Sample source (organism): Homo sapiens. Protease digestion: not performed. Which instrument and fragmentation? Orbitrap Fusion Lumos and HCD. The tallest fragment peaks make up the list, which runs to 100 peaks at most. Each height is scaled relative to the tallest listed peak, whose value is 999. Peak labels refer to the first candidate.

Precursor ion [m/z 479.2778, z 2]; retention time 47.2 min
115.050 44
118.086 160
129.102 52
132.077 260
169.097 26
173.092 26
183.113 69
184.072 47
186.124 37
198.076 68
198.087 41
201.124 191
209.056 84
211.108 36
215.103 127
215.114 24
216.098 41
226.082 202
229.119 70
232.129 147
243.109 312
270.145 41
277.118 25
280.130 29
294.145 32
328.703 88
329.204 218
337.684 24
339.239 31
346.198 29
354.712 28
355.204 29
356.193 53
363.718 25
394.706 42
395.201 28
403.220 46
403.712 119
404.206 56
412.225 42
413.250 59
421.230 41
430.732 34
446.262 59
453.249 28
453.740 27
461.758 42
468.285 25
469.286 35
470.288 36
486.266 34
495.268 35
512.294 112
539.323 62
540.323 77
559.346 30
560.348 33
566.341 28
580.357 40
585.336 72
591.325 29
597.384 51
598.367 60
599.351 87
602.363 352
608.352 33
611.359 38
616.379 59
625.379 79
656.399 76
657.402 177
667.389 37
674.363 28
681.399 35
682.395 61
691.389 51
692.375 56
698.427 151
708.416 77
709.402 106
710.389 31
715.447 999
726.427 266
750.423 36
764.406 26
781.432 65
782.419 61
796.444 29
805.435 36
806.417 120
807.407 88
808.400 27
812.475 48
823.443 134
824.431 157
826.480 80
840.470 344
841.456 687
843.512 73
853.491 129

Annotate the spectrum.
118.086 is y_1 | 232.129 is y_2 | 446.262 is y_4 | 602.363 is y_5 | 715.447 is y_6 | 843.512 is y_7 | 243.109 is b_2 | 356.193 is b_3 | 512.294 is b_4 | 625.379 is b_5 | 726.427 is b_6 | 363.718 is b_6++ | 840.470 is b_7 | 215.103 is y_2-NH3 | 585.336 is y_5-NH3 | 698.427 is y_6-NH3 | 826.480 is y_7-NH3 | 413.250 is y_7-H2O++ | 226.082 is b_2-NH3 | 495.268 is b_4-NH3 | 608.352 is b_5-NH3 | 708.416 is b_6-H2O | 709.402 is b_6-NH3 | 354.712 is b_6-H2O++ | 355.204 is b_6-NH3++ | 823.443 is b_7-NH3 | 412.225 is b_7-NH3++ | 215.114 is a_2 | 597.384 is a_5 | 812.475 is a_7 | 198.087 is int TN-H2O | 216.098 is int TN

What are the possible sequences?
NQIRLTNV, 99%